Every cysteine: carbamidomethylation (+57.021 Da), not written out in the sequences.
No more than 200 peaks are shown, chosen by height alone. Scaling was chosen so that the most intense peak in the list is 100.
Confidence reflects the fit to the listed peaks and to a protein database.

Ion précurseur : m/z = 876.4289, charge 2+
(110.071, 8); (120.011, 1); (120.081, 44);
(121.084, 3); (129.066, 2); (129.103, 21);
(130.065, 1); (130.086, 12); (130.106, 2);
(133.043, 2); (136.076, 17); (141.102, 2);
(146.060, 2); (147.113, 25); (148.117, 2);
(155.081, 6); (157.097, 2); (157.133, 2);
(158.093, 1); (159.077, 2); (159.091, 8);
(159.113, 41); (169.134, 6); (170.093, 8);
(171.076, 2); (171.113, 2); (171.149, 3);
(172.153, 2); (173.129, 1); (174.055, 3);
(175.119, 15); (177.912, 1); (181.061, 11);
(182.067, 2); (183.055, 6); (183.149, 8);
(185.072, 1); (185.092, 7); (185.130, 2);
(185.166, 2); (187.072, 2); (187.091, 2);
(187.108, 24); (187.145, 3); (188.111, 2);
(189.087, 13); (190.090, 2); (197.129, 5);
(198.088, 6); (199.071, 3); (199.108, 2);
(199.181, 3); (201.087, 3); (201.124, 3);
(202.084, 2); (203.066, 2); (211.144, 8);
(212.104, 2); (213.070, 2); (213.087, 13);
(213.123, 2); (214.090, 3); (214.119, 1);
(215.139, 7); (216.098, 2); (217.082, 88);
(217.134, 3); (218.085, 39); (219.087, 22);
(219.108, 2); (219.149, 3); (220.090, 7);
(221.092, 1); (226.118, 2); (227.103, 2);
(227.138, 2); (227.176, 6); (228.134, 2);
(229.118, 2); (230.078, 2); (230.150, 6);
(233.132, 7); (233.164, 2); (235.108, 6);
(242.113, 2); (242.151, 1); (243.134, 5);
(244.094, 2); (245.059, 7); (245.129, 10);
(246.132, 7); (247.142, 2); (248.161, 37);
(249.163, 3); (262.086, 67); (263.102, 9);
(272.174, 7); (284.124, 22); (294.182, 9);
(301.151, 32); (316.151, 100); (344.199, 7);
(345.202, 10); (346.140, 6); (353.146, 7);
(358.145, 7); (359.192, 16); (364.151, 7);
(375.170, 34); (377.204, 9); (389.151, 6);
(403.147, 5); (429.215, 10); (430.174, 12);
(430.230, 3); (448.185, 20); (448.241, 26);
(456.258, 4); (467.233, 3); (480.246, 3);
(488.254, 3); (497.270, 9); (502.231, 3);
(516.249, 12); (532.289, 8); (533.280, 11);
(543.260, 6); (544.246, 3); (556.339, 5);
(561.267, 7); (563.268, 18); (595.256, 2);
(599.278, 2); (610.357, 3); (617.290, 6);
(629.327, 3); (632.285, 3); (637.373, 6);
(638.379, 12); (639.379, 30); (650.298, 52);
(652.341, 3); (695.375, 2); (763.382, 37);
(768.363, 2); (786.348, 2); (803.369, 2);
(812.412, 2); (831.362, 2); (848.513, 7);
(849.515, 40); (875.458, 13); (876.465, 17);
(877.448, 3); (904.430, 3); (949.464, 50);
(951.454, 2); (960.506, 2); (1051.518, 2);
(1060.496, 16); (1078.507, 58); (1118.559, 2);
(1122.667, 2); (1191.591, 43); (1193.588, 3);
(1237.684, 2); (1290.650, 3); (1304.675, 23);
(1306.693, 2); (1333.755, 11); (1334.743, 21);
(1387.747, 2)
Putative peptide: SVNM[Oxidation]LLEWLSDAETK
Probability correct: 99%
Alternatives: none in contention
Matched intensity: 54%
Backbone bonds with an ion: 13 of 14
Measured neutral mass: 1750.843 Da
Residues the ladder does not order: S1-V2
Identified fragments:
  129.103 y1-H2O+
  130.086 y1-NH3+
  130.106 y1-H2O+ isotope
  147.113 y1+
  148.117 y1+ isotope
  159.077 internal DA-CO
  159.091 W immonium
  159.113 a2+
  173.129 internal LS-CO
  187.072 internal DA
  187.108 b2+
  188.111 b2+ isotope
  199.181 internal LL-CO
  201.087 internal AE
  201.124 internal LS
  203.066 internal SD
  214.119 internal VN
  215.139 internal LE-CO
  227.176 internal LL
  230.150 y2-H2O+
  243.134 internal LE
  248.161 y2+
  249.163 y2+ isotope
  262.086 internal NM[Oxidation]
  284.124 b3-NH3+
  301.151 b3+
  316.151 internal LSD
  359.192 y3-H2O+
  375.170 internal NM[Oxidation]L
  377.204 y3+
  403.147 internal SDAE
  429.215 internal LEW
  430.174 b4-H2O+
  430.230 y4-H2O+
  448.185 b4+
  448.241 y4+
  488.254 internal NM[Oxidation]LL
  497.270 b5-CH4SO+
  502.231 internal WLSD
  516.249 internal EWLS
  543.260 b5-H2O+
  544.246 b5-NH3+
  561.267 b5+
  563.268 y5+
  610.357 b6-CH4SO+
  632.285 y6-H2O+
  650.298 y6+
  763.382 y7+
  949.464 y8+
  1060.496 y9-H2O+
  1078.507 y9+
  1191.591 y10+
  1304.675 y11+

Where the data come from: The study covers Spodoptera frugiperda and Trichoplusia ni. Sample details: strain: Sf21; material: cells; extract: tryptic peptides, high pH reversed-phase prefractionated; method: MaxQuant Andromeda peak list, HCD FTMS. Protease: trypsin. Charge deconvolution was applied to those fragments whose charge was readable.